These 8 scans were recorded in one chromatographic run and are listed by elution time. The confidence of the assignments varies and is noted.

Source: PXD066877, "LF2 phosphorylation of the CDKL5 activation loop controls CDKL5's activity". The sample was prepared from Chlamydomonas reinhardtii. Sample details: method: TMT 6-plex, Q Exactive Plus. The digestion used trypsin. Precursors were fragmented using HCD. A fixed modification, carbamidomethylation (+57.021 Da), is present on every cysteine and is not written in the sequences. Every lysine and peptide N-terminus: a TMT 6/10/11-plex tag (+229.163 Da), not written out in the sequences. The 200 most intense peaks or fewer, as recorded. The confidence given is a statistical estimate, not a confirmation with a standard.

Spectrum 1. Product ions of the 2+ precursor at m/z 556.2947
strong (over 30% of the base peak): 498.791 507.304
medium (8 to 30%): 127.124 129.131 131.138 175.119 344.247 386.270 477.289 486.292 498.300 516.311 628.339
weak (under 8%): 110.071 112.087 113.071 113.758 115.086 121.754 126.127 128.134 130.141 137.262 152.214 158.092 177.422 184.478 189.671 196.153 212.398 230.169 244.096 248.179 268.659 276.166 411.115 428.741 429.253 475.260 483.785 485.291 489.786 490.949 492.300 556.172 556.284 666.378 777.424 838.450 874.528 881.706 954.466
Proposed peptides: unassigned

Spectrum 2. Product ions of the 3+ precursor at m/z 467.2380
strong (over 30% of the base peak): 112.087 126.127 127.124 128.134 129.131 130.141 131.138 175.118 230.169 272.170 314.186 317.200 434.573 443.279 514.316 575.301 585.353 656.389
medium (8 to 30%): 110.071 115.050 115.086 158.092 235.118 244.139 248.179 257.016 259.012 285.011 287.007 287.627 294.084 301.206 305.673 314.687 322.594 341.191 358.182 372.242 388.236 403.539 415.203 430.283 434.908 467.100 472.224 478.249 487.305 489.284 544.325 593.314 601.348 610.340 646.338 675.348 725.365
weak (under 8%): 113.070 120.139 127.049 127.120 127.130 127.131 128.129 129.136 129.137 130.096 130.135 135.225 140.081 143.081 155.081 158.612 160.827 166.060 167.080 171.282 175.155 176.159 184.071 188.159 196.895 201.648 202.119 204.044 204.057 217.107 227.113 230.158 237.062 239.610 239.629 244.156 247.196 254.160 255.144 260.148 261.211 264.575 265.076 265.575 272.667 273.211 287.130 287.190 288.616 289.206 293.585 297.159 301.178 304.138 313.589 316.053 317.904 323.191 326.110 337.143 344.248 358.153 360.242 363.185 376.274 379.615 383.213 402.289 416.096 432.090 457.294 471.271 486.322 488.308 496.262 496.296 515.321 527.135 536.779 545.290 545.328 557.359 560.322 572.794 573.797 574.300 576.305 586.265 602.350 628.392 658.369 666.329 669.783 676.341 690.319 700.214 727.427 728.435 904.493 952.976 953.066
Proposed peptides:
#1 AAAAAAAPHS(+79.97)PR (confident)
Molecular formula: C54[13C]4H96N18[15N]O19P | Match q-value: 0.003
Ions assigned: 175.118 [y1+]; 272.170 [y2+]; 288.616 [y4++]; 337.143 [y5++]; 301.206 [b1+]; 372.242 [b2+]; 443.279 [b3+]; 514.316 [b4+]; 585.353 [b5+]; 656.389 [b6+]; 727.427 [b7+]; 158.092 [y1-NH3+]; 254.160 [y2-H2O+]; 255.144 [y2-NH3+]; 341.191 [y3-H3PO4+]; 478.249 [y4-H3PO4+]; 239.629 [y4-H3PO4++]; 575.301 [y5-H3PO4+]; 646.338 [y6-H3PO4+]; 273.211 [a1+]; 344.248 [a2+]; 486.322 [a4+]; 557.359 [a5+]; 628.392 [a6+]; 434.573 [precursor-H3PO4+++]; 110.071 [imm H]; 112.087 [imm R-NH3]; 230.169 [cleaved tag]; 126.127 [tag reporter]; 127.120 [tag reporter]; 127.124 [tag reporter]; 127.130 [tag reporter]; 127.131 [tag reporter]; 128.129 [tag reporter]; 128.134 [tag reporter]; 129.131 [tag reporter]; 129.136 [tag reporter]; 129.137 [tag reporter]; 130.135 [tag reporter]; 130.141 [tag reporter]; 131.138 [tag reporter]; 434.908 [precursor-H3PO4+++ M+1]; 515.321 [b4+ M+1]; 576.305 [y5-H3PO4+ M+1]; 728.435 [b7+ M+1]

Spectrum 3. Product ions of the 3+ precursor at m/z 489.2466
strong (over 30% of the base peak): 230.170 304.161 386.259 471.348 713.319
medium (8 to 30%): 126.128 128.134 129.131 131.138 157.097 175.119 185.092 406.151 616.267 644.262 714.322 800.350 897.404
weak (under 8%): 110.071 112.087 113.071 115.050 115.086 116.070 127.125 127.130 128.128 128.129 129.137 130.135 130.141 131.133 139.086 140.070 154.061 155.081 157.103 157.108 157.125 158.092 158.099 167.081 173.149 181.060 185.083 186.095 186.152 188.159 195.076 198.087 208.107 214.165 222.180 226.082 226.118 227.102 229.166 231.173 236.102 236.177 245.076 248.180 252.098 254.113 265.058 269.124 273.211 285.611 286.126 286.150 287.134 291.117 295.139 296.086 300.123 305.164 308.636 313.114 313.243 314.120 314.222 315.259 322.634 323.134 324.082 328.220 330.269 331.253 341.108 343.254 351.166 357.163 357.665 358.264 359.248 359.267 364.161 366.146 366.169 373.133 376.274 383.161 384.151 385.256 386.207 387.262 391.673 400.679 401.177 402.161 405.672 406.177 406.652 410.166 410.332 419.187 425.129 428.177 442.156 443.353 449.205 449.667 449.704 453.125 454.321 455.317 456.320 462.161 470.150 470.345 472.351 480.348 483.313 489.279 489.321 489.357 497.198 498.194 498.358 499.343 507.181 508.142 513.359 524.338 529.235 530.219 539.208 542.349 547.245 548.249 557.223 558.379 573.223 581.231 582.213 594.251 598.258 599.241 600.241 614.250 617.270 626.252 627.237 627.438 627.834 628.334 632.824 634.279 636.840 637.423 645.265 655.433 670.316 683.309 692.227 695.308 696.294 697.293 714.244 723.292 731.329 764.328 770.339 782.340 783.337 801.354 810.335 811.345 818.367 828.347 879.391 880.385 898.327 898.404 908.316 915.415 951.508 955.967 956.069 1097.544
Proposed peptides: unknown

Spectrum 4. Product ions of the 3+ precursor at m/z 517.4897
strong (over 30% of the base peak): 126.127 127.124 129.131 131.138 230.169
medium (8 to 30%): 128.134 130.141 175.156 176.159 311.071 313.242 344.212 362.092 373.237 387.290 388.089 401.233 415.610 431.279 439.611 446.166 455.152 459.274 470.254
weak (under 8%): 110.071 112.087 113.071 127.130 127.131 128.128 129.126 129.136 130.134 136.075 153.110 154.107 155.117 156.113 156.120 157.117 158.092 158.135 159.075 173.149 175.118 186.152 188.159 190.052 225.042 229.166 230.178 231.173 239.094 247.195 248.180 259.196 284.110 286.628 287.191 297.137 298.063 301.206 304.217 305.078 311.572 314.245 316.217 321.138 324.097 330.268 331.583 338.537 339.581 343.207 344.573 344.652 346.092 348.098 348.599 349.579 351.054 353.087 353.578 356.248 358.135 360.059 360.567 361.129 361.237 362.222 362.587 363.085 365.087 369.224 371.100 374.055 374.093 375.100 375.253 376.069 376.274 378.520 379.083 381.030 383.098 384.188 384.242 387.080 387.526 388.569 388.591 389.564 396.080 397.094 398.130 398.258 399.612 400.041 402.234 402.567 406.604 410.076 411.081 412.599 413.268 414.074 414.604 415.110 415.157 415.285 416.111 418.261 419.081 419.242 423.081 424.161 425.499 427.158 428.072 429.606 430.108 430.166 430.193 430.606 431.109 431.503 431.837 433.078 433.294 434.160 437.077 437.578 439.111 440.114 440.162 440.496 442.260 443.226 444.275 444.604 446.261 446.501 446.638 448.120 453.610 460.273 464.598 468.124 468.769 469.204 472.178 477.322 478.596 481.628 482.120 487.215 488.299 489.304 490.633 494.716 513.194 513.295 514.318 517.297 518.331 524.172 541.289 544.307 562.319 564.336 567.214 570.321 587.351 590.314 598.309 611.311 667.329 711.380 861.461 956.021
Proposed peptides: none found

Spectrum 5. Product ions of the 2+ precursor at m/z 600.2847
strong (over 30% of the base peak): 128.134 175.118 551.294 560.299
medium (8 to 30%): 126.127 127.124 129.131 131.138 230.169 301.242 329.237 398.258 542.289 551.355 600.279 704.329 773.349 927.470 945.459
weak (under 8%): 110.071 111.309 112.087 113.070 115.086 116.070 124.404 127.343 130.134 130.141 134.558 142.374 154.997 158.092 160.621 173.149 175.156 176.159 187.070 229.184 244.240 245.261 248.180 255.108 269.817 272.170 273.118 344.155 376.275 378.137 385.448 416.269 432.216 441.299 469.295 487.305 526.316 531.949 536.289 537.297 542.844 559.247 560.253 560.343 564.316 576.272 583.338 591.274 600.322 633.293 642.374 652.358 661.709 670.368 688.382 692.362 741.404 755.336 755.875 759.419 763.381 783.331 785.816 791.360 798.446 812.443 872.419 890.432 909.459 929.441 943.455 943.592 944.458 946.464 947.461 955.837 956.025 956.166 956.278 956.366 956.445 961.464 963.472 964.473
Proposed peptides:
#1 VS(+79.97)AGGSAADR (confident)
Molecular formula: C42[13C]4H80N14[15N]O20P | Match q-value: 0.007
Ions assigned: 175.118 [y1+]; 432.216 [y4+]; 576.272 [y6+]; 633.293 [y7+]; 704.329 [y8+]; 329.237 [b1+]; 158.092 [y1-NH3+]; 273.118 [y2-NH3+]; 344.155 [y3-NH3+]; 559.247 [y6-NH3+]; 773.349 [y9-H3PO4+]; 398.258 [b2-H3PO4+]; 469.295 [b3-H3PO4+]; 526.316 [b4-H3PO4+]; 583.338 [b5-H3PO4+]; 670.368 [b6-H3PO4+]; 741.404 [b7-H3PO4+]; 812.443 [b8-H3PO4+]; 927.470 [b9-H3PO4+]; 301.242 [a1+]; 551.294 [precursor-H3PO4++]; 591.274 [precursor-H2O++]; 600.279 [precursor++]; 187.070 [AD internal]; 112.087 [imm R-NH3]; 230.169 [cleaved tag]; 126.127 [tag reporter]; 127.124 [tag reporter]; 128.134 [tag reporter]; 129.131 [tag reporter]; 130.134 [tag reporter]; 130.141 [tag reporter]; 131.138 [tag reporter]

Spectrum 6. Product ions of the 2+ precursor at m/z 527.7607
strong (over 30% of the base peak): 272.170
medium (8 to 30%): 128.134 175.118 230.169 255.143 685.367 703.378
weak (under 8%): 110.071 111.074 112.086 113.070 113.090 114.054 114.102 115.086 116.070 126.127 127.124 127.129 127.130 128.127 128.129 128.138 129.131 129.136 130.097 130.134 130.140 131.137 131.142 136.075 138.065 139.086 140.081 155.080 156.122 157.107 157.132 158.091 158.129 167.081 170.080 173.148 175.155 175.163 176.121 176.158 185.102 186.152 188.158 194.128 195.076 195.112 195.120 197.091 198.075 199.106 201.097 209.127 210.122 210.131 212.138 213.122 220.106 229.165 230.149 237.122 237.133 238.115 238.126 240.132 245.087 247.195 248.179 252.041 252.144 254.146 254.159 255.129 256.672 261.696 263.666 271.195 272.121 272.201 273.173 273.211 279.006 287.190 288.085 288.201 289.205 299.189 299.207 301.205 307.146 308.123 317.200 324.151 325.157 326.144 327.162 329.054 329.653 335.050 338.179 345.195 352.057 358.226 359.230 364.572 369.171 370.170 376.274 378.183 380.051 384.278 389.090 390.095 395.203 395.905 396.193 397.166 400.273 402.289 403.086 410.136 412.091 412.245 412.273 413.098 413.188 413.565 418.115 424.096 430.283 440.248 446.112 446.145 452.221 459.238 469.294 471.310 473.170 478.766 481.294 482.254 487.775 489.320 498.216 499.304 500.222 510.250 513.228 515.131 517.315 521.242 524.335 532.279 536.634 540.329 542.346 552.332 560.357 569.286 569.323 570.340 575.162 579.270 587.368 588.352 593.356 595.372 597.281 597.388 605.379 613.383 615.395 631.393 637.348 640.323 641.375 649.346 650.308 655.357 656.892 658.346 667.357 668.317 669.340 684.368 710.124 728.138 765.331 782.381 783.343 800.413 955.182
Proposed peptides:
#1 S(+79.97)ISADPR (tentative)
#2 SIS(+79.97)ADPR (doubtful)
Too few site-determining ions to place the modification firmly.
Ions assigned, assuming the first: 175.118 [y1+]; 272.170 [y2+]; 658.346 [y6+]; 397.166 [b1+]; 510.250 [b2+]; 597.281 [b3+]; 668.317 [b4+]; 783.343 [b5+]; 157.107 [y1-H2O+]; 158.091 [y1-NH3+]; 254.159 [y2-H2O+]; 255.143 [y2-NH3+]; 370.170 [y3-NH3+]; 412.273 [b2-H3PO4+]; 499.304 [b3-H3PO4+]; 579.270 [b3-H2O+]; 570.340 [b4-H3PO4+]; 650.308 [b4-H2O+]; 685.367 [b5-H3PO4+]; 765.331 [b5-H2O+]; 369.171 [a1+]; 482.254 [a2+]; 569.286 [a3+]; 640.323 [a4+]; 478.766 [precursor-H3PO4++]; 112.086 [imm R-NH3]; 230.169 [cleaved tag]; 126.127 [tag reporter]; 127.124 [tag reporter]; 127.129 [tag reporter]; 127.130 [tag reporter]; 128.127 [tag reporter]; 128.129 [tag reporter]; 128.134 [tag reporter]; 128.138 [tag reporter]; 129.131 [tag reporter]; 129.136 [tag reporter]; 130.134 [tag reporter]; 130.140 [tag reporter]; 131.137 [tag reporter]; 131.142 [tag reporter]; 113.090 [imm R-NH3 M+1]; 176.121 [y1+ M+1]; 273.173 [y2+ M+1]

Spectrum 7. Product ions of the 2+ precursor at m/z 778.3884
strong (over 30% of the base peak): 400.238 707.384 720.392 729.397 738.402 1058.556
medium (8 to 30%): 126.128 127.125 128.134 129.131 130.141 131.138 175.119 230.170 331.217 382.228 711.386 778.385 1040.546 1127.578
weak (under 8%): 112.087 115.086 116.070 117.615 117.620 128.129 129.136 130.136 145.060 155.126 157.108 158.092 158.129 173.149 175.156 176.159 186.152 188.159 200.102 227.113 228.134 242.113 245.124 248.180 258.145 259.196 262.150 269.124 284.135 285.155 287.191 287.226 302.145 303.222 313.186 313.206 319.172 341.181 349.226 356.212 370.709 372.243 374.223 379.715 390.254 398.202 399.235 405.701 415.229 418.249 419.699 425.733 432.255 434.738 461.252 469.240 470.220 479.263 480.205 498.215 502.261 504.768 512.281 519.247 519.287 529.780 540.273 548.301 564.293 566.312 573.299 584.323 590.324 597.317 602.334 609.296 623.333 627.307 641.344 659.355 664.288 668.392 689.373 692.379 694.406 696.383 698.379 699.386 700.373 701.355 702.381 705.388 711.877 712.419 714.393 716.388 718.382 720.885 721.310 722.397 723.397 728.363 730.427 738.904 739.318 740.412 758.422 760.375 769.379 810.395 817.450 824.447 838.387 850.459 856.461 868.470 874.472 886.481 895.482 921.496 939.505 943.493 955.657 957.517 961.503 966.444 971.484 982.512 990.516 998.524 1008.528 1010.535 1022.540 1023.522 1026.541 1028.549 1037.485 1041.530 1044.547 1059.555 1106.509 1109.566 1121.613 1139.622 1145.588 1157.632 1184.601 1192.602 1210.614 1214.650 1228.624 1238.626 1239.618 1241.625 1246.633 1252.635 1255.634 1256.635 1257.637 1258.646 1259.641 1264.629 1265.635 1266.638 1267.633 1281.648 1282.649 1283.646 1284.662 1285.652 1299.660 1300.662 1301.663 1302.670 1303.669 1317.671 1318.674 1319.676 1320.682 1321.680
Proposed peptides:
#1 T(+79.97)SPSGVQASIGSR (fairly confident)
Molecular formula: C58[13C]4H108N18[15N]O25P
Ions assigned: 175.119 [y1+]; 262.150 [y2+]; 319.172 [y3+]; 432.255 [y4+]; 519.287 [y5+]; 590.324 [y6+]; 718.382 [y7+]; 817.450 [y8+]; 874.472 [y9+]; 961.503 [y10+]; 1058.556 [y11+]; 529.780 [y11++]; 1145.588 [y12+]; 573.299 [y12++]; 498.215 [b2+]; 739.318 [b5+]; 838.387 [b6+]; 966.444 [b7+]; 1037.485 [b8+]; 157.108 [y1-H2O+]; 158.092 [y1-NH3+]; 245.124 [y2-NH3+]; 302.145 [y3-NH3+]; 415.229 [y4-NH3+]; 502.261 [y5-NH3+]; 700.373 [y7-H2O+]; 701.355 [y7-NH3+]; 856.461 [y9-H2O+]; 943.493 [y10-H2O+]; 1040.546 [y11-H2O+]; 1041.530 [y11-NH3+]; 1127.578 [y12-H2O+]; 564.293 [y12-H2O++]; 400.238 [b2-H3PO4+]; 480.205 [b2-H2O+]; 584.323 [b4-H3PO4+]; 664.288 [b4-H2O+]; 641.344 [b5-H3PO4+]; 721.310 [b5-H2O+]; 740.412 [b6-H3PO4+]; 868.470 [b7-H3PO4+]; 939.505 [b8-H3PO4+]; 1026.541 [b9-H3PO4+]; 1106.509 [b9-H2O+]; 1139.622 [b10-H3PO4+]; 470.220 [a2+]; 810.395 [a6+]; 729.397 [precursor-H3PO4++]; 769.379 [precursor-H2O++]; 778.385 [precursor++]; 145.060 [SG internal]; 200.102 [QA internal]; 228.134 [VQ internal]; 242.113 [PSG internal]; 258.145 [SIG internal]; 285.155 [GVQ internal]; 341.181 [PSGV internal]; 469.240 [PSGVQ internal]; 540.273 [PSGVQA internal]; 112.087 [imm R-NH3]; 230.170 [cleaved tag]; 126.128 [tag reporter]; 127.125 [tag reporter]; 128.129 [tag reporter]; 128.134 [tag reporter]; 129.131 [tag reporter]; 129.136 [tag reporter]; 130.136 [tag reporter]; 130.141 [tag reporter]; 131.138 [tag reporter]; 1059.555 [y11+ M+1]

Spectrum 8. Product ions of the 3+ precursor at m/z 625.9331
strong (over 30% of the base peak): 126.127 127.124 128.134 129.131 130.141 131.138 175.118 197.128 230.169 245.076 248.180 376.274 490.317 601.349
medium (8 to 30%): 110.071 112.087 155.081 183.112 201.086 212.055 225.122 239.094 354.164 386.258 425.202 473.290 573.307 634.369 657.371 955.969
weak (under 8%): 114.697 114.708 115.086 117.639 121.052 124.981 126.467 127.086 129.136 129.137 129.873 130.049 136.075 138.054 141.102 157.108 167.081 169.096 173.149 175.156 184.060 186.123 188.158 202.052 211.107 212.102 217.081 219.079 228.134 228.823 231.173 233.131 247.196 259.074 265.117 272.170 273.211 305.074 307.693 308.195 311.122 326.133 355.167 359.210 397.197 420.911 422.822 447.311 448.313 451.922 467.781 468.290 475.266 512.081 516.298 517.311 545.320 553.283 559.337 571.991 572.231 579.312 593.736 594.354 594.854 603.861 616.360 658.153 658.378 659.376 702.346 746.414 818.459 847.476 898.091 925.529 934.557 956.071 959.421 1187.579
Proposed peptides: unidentified